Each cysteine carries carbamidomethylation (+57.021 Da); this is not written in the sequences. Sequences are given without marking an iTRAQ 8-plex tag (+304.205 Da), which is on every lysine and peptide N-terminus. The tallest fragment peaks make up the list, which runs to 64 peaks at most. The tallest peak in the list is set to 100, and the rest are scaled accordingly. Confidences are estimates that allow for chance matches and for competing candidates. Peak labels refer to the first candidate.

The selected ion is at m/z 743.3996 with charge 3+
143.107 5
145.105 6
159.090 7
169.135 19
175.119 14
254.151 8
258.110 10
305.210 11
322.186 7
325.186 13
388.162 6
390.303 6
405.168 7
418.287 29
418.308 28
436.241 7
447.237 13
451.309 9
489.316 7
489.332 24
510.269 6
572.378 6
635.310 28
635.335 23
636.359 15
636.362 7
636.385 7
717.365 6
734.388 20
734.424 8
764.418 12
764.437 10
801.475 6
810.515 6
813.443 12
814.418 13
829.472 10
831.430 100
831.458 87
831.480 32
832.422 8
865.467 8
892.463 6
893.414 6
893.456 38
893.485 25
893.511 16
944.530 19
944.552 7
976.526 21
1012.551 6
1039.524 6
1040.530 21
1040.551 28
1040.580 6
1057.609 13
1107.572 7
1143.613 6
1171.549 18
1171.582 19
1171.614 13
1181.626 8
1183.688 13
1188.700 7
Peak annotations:
831.458  y8
893.456  b5
489.332  b2
635.335  y6
1040.530  b6
734.388  y7
944.530  y9
1171.582  b7
175.119  y1
1057.609  y10
1171.614  y11-17
325.186  int. PVGA
814.418  y8-17
305.210  tag ion
764.437  b4
829.472  b5-64
254.151  int. PVG
865.467  a5
636.362  b3
322.186  y2
1107.572  b7-64
510.269  int. PVGAAN
717.365  y7-17
390.303  a1
1040.580  y10-17
Peptide call: LAM(+15.99)QEFMILPVGAANFR
Confidence in the match: 99%
Modified residues: oxidation on M3; Formula: C94[13C]7H162N25[15N]O26S2; Mass error: -1.4 ppm; Protein match: phosphopyruvate hydratase (ENO1, A0ABI8AHC4); Position in protein: 163-179

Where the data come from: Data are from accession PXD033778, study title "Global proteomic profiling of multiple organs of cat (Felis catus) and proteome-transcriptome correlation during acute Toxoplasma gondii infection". The analysed material came from Felis catus. Recorded for this sample: time: 7 days post-infection. The protein sample was treated with trypsin for digestion. Instrument = TripleTOF 5600.